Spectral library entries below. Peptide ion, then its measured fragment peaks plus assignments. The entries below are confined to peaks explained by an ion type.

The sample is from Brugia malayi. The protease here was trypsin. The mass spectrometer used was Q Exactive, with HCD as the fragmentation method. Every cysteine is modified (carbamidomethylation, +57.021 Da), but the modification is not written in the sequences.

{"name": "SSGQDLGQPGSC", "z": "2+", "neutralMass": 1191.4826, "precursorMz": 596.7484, "mz_values": [101.071, 133.042, 145.060, 147.076, 155.080, 157.060, 175.071, 179.048, 186.087, 201.122, 229.118, 242.112, 248.068, 266.079, 273.118, 301.113, 305.090, 323.100, 360.150, 402.142, 420.152, 457.164, 570.248, 588.256, 773.338], "intensity_values": [45, 41, 32, 98, 131, 39, 111, 658, 102, 33, 32, 207, 53, 312, 32, 38, 38, 102, 41, 145, 999, 43, 39, 30, 139], "assignment": ["imm(Q)", "imm(C(cam))", "internal SG", "a(2)", "internal PG", "b(2)-H2O", "b(2)", "y(1)", "internal GQ", "internal DL-CO", "internal DL", "internal PGS", "y(2)-H2O", "y(2)", "internal SGQ", "internal GQD", "y(3)-H2O", "y(3)", "b(4)", "y(4)-H2O", "y(4)", "b(5)-H2O", "b(6)-H2O", "b(6)", "b(8)"]}
Posterior probability: 99%